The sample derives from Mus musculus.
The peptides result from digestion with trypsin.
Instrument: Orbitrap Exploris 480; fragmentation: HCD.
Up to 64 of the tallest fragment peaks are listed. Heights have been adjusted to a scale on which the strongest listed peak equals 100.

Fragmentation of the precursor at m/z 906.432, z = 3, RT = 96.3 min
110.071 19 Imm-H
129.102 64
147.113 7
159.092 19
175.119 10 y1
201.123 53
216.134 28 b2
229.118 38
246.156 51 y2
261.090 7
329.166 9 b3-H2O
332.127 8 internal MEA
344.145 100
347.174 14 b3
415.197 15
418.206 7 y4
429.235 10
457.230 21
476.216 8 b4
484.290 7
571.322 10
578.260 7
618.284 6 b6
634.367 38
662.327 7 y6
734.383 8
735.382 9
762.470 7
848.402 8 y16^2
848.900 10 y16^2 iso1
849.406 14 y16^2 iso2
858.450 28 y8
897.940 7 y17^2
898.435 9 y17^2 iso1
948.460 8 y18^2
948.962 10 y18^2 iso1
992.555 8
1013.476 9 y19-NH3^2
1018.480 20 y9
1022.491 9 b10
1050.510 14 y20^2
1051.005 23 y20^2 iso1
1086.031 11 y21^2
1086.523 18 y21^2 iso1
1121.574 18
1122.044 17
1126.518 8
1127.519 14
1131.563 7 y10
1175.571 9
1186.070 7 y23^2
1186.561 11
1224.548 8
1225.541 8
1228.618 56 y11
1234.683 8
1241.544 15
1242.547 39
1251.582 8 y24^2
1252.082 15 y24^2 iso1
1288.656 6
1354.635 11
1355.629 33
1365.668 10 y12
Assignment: SKMEAAGFTVSGADHPIC[+57.0215]PVMLGDAR
Confidence: 0.99
Alternatives: none
Mods: carbamidomethylation on C18 | Elemental formula: C115H185N33O37S3 | Theoretical neutral mass: 2716.2771 Da | Share of listed intensity explained: 43% | Cleavages seen: 17 of 25 | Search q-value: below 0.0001 | Protein match: 2-amino-3-ketobutyrate coenzyme A ligase, mitochondrial (Gcat, O88986) | Protein positions: 329-354 | Taxon: Mus musculus | Observed mass: 2716.274 Da